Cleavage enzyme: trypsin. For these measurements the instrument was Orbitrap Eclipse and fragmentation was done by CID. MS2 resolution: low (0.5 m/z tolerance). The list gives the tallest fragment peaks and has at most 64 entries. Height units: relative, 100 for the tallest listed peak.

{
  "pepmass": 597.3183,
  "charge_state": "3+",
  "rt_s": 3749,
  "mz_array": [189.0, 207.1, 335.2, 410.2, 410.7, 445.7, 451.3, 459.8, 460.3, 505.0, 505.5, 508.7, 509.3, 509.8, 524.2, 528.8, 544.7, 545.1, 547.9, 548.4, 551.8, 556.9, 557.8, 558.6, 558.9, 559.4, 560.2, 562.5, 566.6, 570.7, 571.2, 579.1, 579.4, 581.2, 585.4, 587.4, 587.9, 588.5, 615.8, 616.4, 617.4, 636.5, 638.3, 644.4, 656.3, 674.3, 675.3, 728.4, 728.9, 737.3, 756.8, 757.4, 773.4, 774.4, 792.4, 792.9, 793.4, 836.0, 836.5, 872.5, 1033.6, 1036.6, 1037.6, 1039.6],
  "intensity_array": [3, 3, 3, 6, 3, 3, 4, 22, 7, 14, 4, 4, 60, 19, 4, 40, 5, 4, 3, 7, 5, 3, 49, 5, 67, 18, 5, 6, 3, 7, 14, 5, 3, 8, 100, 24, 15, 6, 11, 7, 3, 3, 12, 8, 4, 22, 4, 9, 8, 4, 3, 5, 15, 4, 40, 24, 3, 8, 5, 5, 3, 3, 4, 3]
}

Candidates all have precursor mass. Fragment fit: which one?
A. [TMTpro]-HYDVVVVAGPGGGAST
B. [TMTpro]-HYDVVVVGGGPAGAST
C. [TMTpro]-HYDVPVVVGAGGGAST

[TMTpro]-HYDVVVVGGGPAGAST, choice B.

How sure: 0.99
Ions assigned: y2-H2O 189.0; y2 207.1; y4 335.2; b5 2+ 459.8; b6 2+ 509.3; b7 2+ 558.9; b8 2+ or b2-H2O 587.4; b9 2+ 615.8; b10 2+ 644.4; y9 674.3; y9 13C 675.3; b12 2+ 728.4; y10 773.4; y10 13C 774.4; b14 2+ 792.4; b15 2+ 836.0; y11 872.5